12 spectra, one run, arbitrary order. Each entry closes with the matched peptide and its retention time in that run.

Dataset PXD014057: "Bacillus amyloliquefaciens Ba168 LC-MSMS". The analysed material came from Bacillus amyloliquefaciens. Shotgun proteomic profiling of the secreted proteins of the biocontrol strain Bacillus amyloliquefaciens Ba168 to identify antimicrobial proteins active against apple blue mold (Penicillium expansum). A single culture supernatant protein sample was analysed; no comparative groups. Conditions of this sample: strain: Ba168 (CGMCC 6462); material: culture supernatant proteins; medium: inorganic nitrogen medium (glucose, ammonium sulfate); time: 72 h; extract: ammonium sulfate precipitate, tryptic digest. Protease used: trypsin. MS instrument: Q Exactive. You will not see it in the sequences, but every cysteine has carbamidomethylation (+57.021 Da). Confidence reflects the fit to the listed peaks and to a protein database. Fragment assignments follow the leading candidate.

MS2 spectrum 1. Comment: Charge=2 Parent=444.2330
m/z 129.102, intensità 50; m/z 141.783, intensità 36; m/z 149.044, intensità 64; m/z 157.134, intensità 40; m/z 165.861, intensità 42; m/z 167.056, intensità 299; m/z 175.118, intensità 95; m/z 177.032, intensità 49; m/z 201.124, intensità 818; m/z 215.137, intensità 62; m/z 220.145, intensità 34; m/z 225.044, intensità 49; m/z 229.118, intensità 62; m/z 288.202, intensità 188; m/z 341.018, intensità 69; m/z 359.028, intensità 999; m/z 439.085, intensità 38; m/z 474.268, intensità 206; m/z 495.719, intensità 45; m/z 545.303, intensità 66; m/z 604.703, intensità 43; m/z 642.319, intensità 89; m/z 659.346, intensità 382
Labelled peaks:
ion	m/z
a2	201.12
y6	659.35
y4	474.27
y2	288.20
y1	175.12
y6-NH3	642.32
y5	545.30
b2	229.12
Proposed sequence: DINAGELR
Reliability: 99%
Alternative assignments: n/a
Recorded at 31.7 min

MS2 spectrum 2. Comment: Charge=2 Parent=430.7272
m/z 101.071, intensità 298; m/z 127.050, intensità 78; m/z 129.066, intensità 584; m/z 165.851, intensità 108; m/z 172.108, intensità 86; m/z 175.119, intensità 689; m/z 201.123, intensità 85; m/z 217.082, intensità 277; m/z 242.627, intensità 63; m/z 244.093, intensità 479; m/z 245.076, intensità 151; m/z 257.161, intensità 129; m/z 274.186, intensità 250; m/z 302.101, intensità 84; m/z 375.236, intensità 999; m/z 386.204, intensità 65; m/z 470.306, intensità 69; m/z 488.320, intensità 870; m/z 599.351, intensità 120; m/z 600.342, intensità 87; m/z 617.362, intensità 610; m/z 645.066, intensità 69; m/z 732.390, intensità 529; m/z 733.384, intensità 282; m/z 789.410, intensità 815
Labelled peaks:
ion	m/z
y3	375.24
y4	488.32
y7	789.41
y1	175.12
y5	617.36
b2	129.07
y6	732.39
b3	244.09
a2	101.07
internal DE-CO	217.08
y2	274.19
internal DE	245.08
y2-NH3	257.16
y5-H2O	599.35
internal TV	201.12
internal GDE	302.10
y4-H2O	470.31
y7-H2O²⁺	386.20
Proposed sequence: AGDELTVR
Reliability: 99%
Alternative assignments: n/a
Recorded at 24.2 min

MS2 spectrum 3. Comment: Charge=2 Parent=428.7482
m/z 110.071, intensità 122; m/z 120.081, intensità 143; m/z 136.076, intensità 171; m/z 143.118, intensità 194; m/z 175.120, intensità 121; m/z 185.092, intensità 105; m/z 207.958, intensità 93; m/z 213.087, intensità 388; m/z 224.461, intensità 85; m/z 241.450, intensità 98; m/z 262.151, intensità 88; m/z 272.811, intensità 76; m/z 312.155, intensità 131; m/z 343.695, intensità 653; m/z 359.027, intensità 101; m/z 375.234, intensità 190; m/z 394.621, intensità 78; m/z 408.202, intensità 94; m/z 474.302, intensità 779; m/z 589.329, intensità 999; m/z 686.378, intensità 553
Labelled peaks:
ion	m/z
y5	589.33
y4	474.30
y6²⁺	343.70
y6	686.38
internal PD	213.09
a2	143.12
y3	375.23
internal PDV	312.16
y1	175.12
internal PD-CO	185.09
y2	262.15
Proposed sequence: VAPDVISR
Reliability: 99%
Alternative assignments: n/a
Recorded at 26.3 min

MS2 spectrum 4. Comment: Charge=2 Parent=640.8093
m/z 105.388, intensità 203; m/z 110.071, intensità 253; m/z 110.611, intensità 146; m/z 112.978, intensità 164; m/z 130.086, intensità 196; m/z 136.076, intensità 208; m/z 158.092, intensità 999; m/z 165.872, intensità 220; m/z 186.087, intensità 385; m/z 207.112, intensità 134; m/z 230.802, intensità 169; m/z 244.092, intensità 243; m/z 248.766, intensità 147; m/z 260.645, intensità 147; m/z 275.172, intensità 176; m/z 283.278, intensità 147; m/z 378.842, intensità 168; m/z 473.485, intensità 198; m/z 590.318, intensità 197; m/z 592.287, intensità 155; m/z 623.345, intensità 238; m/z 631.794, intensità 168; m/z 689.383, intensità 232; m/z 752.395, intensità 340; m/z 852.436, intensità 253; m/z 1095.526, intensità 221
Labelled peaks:
ion	m/z
a2	158.09
b2	186.09
y7	852.44
internal DQ	244.09
y6	689.38
y9	1095.53
imm Y	136.08
y5	590.32
y1-NH3	130.09
y2	275.17
p-H2O²⁺	631.79
Proposed sequence: NADQYVSDIQK
Reliability: 99%
Alternative assignments: n/a
Recorded at 36.2 min

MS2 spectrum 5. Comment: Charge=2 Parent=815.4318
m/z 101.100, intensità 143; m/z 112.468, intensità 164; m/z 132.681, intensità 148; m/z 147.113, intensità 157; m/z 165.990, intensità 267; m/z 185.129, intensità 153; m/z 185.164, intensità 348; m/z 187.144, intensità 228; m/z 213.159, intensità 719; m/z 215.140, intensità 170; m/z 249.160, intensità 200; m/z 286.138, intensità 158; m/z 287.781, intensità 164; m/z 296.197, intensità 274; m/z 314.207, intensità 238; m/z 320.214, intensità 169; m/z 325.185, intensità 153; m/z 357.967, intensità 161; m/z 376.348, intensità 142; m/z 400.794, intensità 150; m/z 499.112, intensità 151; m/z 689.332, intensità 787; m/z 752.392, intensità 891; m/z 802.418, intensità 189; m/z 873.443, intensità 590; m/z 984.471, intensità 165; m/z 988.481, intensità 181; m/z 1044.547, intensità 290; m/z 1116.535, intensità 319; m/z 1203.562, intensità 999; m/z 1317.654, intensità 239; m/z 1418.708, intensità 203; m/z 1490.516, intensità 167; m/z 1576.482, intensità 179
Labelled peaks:
ion	m/z
y11	1203.56
y6	689.33
b2	213.16
y8	873.44
a2	185.16
y10	1116.54
b3-H2O	296.20
b3	314.21
internal TL-CO	187.14
y7	802.42
internal TL	215.14
y9-NH3	984.47
internal AL	185.13
Proposed sequence: IVTLSDQALSNANQR
Reliability: 99%
Alternative assignments: n/a
Recorded at 45.5 min

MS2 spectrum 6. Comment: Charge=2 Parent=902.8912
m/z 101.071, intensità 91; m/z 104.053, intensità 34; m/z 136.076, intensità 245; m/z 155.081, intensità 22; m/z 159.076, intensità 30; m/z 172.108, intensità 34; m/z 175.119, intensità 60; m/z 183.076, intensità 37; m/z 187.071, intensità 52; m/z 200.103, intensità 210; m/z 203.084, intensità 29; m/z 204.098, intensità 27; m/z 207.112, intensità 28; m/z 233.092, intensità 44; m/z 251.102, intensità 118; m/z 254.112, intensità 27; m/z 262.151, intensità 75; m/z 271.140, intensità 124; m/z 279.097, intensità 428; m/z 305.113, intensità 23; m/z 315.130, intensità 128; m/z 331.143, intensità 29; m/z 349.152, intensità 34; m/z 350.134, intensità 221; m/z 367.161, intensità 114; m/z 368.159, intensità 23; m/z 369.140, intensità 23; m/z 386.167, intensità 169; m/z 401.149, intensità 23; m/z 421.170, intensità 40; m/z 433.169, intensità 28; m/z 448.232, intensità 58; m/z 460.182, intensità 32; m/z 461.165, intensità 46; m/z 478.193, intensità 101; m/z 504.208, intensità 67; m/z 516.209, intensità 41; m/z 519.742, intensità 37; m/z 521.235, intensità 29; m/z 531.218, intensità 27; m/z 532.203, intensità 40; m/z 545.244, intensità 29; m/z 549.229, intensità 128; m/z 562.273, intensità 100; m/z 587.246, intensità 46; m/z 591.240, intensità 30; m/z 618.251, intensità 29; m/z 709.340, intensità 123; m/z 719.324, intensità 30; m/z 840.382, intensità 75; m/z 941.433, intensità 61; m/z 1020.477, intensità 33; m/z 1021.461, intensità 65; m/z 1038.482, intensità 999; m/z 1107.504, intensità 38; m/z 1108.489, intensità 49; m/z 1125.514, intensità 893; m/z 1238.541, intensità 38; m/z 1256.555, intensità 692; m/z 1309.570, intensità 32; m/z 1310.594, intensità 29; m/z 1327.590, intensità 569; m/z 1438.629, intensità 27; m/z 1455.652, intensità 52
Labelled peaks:
ion	m/z
y8	1038.48
y9	1125.51
y10	1256.56
y11	1327.59
b2	279.10
imm Y	136.08
b3	350.13
internal AQ	200.10
internal DAQA	386.17
internal DAQ	315.13
b5	549.23
internal AQA	271.14
y5	709.34
a2	251.10
b4	478.19
y4	562.27
imm Q	101.07
y2	262.15
y6	840.38
y8-NH3	1021.46
y7	941.43
y1	175.12
y3	448.23
y12	1455.65
internal DA	187.07
y9-NH3	1108.49
b4-NH3	461.17
b5-NH3	532.20
y9-H2O	1107.50
y10-H2O	1238.54
y8²⁺	519.74
internal AQ-CO	172.11
imm M	104.05
y8-H2O	1020.48
b4-H2O	460.18
y11-H2O	1309.57
internal DA-CO	159.08
y12-H2O²⁺	719.32
a5	521.24
internal AM	203.08
y4-NH3	545.24
internal QAM	331.14
y12-NH3	1438.63
b5-H2O	531.22
Proposed sequence: YDAQAMSPTMFNWSR
Reliability: 99%
Alternative assignments: n/a
Recorded at 55.0 min

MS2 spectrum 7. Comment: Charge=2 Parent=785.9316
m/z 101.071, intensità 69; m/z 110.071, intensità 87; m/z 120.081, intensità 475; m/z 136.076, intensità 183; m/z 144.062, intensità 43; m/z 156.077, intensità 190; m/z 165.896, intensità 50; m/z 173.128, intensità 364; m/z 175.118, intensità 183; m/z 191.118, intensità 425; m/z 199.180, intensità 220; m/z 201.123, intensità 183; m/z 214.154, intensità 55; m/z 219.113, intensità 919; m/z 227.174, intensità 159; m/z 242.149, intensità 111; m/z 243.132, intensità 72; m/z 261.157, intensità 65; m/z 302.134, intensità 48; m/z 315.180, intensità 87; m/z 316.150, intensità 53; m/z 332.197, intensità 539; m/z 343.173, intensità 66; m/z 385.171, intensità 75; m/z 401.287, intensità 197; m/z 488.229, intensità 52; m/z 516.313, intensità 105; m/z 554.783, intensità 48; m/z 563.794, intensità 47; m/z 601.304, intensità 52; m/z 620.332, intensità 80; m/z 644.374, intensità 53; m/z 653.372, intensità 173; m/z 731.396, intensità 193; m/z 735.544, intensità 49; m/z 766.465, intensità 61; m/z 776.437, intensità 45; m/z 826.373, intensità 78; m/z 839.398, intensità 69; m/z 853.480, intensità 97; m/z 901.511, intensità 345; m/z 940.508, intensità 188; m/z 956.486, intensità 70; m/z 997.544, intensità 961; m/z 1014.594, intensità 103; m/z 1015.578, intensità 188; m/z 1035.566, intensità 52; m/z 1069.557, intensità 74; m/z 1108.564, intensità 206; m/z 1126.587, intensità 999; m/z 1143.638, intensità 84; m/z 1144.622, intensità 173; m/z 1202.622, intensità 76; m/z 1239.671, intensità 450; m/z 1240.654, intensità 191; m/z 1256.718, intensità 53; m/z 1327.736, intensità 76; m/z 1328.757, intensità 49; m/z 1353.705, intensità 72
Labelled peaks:
ion	m/z
y10	1126.59
y9	997.54
b2	219.11
b3	332.20
imm F	120.08
y11	1239.67
a2	191.12
internal SL-CO	173.13
internal LL-CO	199.18
y10-H2O	1108.56
y3	401.29
y8	940.51
y1	175.12
internal SL	201.12
y5	653.37
internal LL	227.17
y4	516.31
y7	853.48
imm H	110.07
y11²⁺	620.33
internal LE	243.13
internal FL	261.16
y6	766.47
y10-H2O²⁺	554.78
y10²⁺	563.79
Proposed sequence: AFLLEGSSLHDILR
Reliability: 99%
Alternative assignments: n/a
Recorded at 55.1 min

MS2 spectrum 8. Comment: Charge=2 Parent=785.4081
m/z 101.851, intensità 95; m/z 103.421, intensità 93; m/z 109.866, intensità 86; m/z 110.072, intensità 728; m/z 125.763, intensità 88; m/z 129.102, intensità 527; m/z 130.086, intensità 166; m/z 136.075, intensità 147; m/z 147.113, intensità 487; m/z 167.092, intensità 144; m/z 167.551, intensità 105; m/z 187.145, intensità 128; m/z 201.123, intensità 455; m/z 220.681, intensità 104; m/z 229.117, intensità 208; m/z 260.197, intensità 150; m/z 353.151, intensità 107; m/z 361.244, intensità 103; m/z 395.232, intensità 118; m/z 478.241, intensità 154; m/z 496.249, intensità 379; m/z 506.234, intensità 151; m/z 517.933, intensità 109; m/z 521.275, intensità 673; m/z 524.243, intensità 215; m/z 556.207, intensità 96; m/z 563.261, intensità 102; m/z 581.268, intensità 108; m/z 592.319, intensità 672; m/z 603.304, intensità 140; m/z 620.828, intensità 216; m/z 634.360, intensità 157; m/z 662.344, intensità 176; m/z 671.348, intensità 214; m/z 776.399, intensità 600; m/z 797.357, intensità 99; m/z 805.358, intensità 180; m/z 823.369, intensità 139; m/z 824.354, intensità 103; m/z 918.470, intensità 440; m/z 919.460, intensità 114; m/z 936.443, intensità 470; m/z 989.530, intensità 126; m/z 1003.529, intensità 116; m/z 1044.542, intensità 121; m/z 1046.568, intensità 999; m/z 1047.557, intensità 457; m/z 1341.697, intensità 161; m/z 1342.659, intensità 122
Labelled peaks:
ion	m/z
y10	1046.57
imm H	110.07
y4	521.28
y11²⁺	592.32
p-H2O²⁺	776.40
y1-H2O	129.10
y1	147.11
b10	936.44
a2	201.12
a5	496.25
y12²⁺	620.83
b5	524.24
y13²⁺	671.35
b2	229.12
b9-H2O	805.36
y13-H2O²⁺	662.34
y1-NH3	130.09
y13	1341.70
y5	634.36
b5-H2O	506.23
y2	260.20
b9	823.37
b6	581.27
y3	361.24
b6-H2O	563.26
Proposed sequence: EVTGHGAGNLICTLK
Reliability: 99%
Alternative assignments: n/a
Recorded at 45.3 min

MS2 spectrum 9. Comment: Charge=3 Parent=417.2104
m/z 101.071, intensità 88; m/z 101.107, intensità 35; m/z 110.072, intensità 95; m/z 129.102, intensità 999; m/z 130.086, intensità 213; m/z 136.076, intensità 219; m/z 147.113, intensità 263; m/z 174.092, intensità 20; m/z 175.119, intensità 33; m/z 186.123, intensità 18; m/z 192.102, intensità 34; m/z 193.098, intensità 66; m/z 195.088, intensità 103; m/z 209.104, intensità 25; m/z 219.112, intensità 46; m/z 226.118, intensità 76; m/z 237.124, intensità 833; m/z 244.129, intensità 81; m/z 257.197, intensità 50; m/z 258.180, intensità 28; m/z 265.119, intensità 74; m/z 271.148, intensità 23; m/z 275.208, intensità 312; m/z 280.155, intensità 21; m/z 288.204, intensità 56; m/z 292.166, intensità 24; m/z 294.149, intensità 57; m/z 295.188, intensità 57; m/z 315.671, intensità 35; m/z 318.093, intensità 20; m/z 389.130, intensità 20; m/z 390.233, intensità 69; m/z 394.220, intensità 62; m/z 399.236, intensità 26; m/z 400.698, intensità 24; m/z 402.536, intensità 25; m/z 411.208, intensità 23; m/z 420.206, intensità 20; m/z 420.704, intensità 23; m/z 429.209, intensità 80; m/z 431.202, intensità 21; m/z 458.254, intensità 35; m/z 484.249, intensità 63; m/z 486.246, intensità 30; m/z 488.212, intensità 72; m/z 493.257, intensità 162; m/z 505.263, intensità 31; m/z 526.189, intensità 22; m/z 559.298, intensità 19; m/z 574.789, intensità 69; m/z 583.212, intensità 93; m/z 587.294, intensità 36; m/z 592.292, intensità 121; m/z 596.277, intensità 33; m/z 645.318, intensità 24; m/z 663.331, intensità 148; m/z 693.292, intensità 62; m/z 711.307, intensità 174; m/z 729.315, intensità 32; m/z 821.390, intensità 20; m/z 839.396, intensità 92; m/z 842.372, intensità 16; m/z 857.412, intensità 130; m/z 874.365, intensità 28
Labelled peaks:
ion	m/z
y1-H2O	129.10
a2	237.12
y2	275.21
y1	147.11
imm Y	136.08
y1-NH3	130.09
y9²⁺	493.26
y6	663.33
y8	857.41
y5	592.29
internal GH	195.09
imm H	110.07
y8-H2O	839.40
y4-H2O²⁺	244.13
y8²⁺	429.21
b2	265.12
b9²⁺	488.21
y10²⁺	574.79
y3	390.23
y9-H2O²⁺	484.25
internal KGHA	394.22
b5²⁺	294.15
y2-H2O	257.20
b5	587.29
imm K	101.11
y4	505.26
internal YKGH	486.25
y2-NH3	258.18
internal HA	209.10
internal YK	292.17
y7²⁺	400.70
y6-H2O	645.32
p-H2O³⁺	411.21
internal SDD	318.09
internal ASDD	389.13
y8-H2O²⁺	420.21
a5	559.30
internal KG	186.12
b8-H2O	842.37
Proposed sequence: TYKGHASDDKK
Reliability: 99%
Alternative assignments: n/a
Recorded at 9.9 min

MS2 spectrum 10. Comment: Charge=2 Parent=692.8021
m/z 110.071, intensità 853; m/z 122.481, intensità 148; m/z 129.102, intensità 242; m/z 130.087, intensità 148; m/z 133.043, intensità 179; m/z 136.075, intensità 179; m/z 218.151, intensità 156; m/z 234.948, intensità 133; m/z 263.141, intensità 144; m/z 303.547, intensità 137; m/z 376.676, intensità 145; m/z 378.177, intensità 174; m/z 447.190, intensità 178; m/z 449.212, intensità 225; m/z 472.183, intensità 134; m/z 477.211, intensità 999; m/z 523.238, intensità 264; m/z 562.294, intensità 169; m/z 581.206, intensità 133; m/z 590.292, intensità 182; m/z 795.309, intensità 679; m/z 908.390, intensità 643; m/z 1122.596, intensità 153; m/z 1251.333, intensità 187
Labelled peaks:
ion	m/z
b4	477.21
imm H	110.07
y6	795.31
y7	908.39
y8²⁺	523.24
y1-H2O	129.10
a4	449.21
b5	590.29
imm C(cam)	133.04
y3	378.18
a5	562.29
y2	218.15
y1-NH3	130.09
Proposed sequence: (pyro)-QEVHICEQCAK
Reliability: 99%
Alternative assignments: n/a
Recorded at 31.5 min

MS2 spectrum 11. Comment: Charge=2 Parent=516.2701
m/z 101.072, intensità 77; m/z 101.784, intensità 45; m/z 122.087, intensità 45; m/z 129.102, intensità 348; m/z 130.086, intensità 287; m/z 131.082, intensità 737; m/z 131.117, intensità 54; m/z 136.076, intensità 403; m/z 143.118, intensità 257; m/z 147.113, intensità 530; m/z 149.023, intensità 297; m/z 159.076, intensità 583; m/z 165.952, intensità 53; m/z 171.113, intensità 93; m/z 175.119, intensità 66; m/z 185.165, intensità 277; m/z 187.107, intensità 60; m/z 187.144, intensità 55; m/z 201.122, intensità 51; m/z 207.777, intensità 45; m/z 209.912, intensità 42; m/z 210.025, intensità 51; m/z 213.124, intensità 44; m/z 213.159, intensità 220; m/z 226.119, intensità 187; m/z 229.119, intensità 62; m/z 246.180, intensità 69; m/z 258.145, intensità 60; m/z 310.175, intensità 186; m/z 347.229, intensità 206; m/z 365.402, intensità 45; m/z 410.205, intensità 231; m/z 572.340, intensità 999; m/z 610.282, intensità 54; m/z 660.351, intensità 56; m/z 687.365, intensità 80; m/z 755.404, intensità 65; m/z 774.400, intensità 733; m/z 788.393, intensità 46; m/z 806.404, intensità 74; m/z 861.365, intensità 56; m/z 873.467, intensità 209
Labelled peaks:
ion	m/z
y5	572.34
a2	131.08
y7	774.40
b2	159.08
y1	147.11
y1-H2O	129.10
y1-NH3	130.09
internal AV-CO	143.12
y8	873.47
y3	347.23
internal PQ	226.12
internal AV	171.11
y6	687.37
imm Q	101.07
internal VS	187.11
b3	258.15
internal SL	201.12
Proposed sequence: SAVSDPQSLK
Reliability: 99%
Alternative assignments: n/a
Recorded at 23.7 min

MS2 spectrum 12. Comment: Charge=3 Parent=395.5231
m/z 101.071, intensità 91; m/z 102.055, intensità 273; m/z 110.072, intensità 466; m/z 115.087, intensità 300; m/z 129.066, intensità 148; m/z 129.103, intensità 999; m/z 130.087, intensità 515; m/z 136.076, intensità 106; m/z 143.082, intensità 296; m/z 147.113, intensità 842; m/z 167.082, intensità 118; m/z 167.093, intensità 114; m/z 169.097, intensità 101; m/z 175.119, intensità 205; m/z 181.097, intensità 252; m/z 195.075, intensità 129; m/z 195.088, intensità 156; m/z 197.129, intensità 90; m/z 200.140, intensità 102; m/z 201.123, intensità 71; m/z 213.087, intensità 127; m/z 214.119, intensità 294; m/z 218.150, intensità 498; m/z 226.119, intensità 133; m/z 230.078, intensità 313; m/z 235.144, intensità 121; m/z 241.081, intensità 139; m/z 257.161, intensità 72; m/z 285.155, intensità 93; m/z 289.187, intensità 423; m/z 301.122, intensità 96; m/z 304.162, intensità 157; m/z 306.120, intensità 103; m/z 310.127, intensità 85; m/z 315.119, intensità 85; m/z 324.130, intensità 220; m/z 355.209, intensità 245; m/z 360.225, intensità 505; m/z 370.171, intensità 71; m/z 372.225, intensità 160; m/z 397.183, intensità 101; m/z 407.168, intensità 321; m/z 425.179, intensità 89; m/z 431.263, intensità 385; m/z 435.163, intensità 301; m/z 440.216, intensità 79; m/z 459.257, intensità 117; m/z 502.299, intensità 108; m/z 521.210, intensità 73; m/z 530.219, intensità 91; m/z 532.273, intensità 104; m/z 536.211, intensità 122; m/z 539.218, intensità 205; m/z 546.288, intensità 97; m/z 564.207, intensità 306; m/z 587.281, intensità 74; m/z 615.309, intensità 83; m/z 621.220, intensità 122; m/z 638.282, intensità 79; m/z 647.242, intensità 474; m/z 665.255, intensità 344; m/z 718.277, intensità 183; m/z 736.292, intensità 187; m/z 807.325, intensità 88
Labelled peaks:
ion	m/z
y1-H2O	129.10
y1	147.11
y1-NH3	130.09
y4	360.23
y2	218.15
imm H	110.07
y3	289.19
y5	431.26
b6-H2O	665.26
b5-H2O	564.21
b4-H2O	435.16
internal AA-CO	115.09
internal AA	143.08
internal AAA	214.12
a1	102.06
internal EGH	324.13
b7-H2O	736.29
internal GH	195.09
b2-H2O	241.08
internal GH-CO	167.09
y6	502.30
internal EGH-H2O	306.12
y2-H2O	200.14
internal AAAA	285.16
internal GHET	425.18
b8-H2O	807.33
y2-NH3	201.12
Proposed sequence: EEGHETAAAAAK
Reliability: 99%
Alternative assignments: n/a
Recorded at 12.3 min